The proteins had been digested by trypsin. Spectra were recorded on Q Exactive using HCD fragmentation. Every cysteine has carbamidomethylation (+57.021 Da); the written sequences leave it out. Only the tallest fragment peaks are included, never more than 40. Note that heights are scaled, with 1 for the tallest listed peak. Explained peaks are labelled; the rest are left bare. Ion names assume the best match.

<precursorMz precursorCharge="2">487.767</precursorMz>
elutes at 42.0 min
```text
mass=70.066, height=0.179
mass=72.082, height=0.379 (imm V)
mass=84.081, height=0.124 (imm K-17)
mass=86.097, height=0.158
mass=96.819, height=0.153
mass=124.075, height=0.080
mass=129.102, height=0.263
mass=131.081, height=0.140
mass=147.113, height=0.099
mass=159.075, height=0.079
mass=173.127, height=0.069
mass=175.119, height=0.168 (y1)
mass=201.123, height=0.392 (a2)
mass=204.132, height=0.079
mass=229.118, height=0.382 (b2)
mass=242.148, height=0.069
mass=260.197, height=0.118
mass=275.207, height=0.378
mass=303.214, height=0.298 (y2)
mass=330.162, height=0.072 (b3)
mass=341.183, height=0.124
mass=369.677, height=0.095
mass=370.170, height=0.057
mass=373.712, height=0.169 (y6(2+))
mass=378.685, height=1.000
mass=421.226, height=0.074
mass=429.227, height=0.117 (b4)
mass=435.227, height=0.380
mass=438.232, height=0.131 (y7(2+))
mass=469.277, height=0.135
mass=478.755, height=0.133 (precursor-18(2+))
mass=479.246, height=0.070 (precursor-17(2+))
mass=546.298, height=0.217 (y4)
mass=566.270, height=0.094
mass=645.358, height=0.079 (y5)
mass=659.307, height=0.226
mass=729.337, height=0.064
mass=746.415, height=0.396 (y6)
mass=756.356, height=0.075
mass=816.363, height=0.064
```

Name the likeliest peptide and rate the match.
VETVQDKR - secure, 99%